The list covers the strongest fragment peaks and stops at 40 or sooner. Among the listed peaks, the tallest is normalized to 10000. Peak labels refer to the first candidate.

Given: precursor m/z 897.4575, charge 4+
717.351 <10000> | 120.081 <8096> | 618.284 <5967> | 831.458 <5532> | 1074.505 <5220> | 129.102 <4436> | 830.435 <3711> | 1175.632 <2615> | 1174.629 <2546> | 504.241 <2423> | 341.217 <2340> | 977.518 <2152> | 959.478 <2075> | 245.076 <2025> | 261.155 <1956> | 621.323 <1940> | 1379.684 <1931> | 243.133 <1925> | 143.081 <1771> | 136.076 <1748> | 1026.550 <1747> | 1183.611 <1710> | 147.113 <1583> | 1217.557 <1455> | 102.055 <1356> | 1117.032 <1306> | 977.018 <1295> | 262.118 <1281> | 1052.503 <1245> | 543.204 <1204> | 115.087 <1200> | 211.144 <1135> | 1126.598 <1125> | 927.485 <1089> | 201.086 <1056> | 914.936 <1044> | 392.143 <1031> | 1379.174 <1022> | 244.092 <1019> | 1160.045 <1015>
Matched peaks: {"102.055": "imm. E", "120.081": "imm. F", "129.102": "y1-H2O+", "136.076": "imm. Y", "147.113": "y1+", "201.086": "internal AE", "211.144": "internal PI", "243.133": "internal EI", "244.092": "internal EN", "245.076": "internal DE", "261.155": "y2+", "262.118": "internal NF", "392.143": "internal FDE", "504.241": "y4+", "543.204": "internal PESND", "618.284": "y5+", "621.323": "b5+", "717.351": "y6+", "830.435": "y7+", "831.458": "b7+", "927.485": "b17++", "959.478": "y8+", "977.018": "b18++", "977.518": "b18++ 13C", "1026.550": "b19++", "1074.505": "y9+", "1126.598": "b21++", "1183.611": "b22++", "1379.174": "b25++", "1379.684": "b25++ 13C"}
Call: YLKSEPIPESNDGPVKVVVAENFDEIVNNENK, fairly confident, 90%
Molecular formula: C158H248N40O55 | Calculated monoisotopic mass: 3585.7839 Da | Share of listed intensity explained: 83% | Bonds covered: 15 of 31 | Protein: Protein disulfide-isomerase A3 (PDIA3, P30101) | Organism: Homo sapiens | Observed mass: 3585.801 Da

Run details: Sample from Homo sapiens. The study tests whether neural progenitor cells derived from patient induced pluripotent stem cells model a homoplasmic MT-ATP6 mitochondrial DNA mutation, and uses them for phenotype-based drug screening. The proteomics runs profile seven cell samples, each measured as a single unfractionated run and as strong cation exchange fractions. Experimental condition: method: strong cation exchange fractionation; extract: strong cation exchange peptide fraction; fraction: SCX fraction 5. For digestion, trypsin was used. For these spectra the fragmentation method was HCD.